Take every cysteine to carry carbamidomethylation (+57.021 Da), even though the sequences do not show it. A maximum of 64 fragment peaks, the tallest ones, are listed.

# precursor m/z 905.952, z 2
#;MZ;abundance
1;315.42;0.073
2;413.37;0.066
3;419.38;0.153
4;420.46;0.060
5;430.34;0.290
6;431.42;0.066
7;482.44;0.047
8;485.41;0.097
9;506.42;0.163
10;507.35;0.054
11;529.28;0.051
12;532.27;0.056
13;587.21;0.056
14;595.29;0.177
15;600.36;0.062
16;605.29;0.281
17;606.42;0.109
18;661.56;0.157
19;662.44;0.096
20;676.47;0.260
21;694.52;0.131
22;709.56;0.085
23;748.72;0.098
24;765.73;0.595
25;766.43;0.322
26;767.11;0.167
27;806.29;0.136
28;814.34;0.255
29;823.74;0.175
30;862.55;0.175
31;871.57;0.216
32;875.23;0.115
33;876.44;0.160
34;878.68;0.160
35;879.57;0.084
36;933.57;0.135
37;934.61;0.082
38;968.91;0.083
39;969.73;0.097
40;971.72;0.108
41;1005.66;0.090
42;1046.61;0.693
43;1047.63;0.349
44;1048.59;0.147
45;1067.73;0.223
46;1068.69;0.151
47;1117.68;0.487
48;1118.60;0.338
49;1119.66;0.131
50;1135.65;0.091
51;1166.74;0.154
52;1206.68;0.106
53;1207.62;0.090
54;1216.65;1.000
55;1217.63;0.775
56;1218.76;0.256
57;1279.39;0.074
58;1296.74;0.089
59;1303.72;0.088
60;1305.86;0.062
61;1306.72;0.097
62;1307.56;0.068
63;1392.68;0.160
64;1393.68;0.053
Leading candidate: RDFIESNALAVSNLDF (secure, 99%)
Chemical formula: C80H123N21O27; Calculated mass: 1809.8897 Da; Intensity explained: 56%; Backbone bonds with an ion: 11 of 15; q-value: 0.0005; Neutral mass: 1809.889 Da; Order not shown by the fragments: R1-F3, S6-N7, L14-D15
Fragment matches: {"595.29": "y5", "694.52": "y6", "765.73": "y7", "878.68": "y8", "1392.68": "y13", "419.38": "b3", "532.27": "b4", "661.56": "b5", "862.55": "b7", "933.57": "b8", "1046.61": "b9", "1117.68": "b10", "1216.65": "b11", "1303.72": "b12", "709.56": "b13^2", "823.74": "b15^2", "676.47": "y6-H2O", "420.46": "b3 M+1", "879.57": "y8 M+1", "934.61": "b8 M+1", "1047.63": "b9 M+1", "1118.60": "b10 M+1", "1217.63": "b11 M+1", "1393.68": "y13 M+1"}

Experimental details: Digested with trypsin. What were the spectra measured on? LTQ Orbitrap Velos. Fragments were measured at unit resolution, so match them within 0.5 m/z.